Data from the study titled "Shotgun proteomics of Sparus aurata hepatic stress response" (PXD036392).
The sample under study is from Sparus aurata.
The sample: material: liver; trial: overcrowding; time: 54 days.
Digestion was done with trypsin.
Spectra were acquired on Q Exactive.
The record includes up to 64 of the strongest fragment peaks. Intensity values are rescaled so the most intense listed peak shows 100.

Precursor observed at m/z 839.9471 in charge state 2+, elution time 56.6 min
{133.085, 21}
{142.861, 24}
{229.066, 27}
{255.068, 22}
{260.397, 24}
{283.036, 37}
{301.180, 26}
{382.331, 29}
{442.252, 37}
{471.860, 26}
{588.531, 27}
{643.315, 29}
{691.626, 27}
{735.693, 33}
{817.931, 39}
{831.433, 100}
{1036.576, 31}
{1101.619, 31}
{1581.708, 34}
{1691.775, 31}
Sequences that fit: {"RANATEYGLASGVITR": "60%"}
Peak annotations:
{133.085, 21} "n/a"
{142.861, 24} "n/a"
{229.066, 27} "n/a"
{255.068, 22} "n/a"
{260.397, 24} "n/a"
{283.036, 37} "n/a"
{301.180, 26} "n/a"
{382.331, 29} "n/a"
{442.252, 37} "n/a"
{471.860, 26} "n/a"
{588.531, 27} "n/a"
{643.315, 29} "b_6"
{691.626, 27} "n/a"
{735.693, 33} "n/a"
{817.931, 39} "n/a"
{831.433, 100} "precursor-NH3 2+"
{1036.576, 31} "y_10"
{1101.619, 31} "n/a"
{1581.708, 34} "n/a"
{1691.775, 31} "n/a"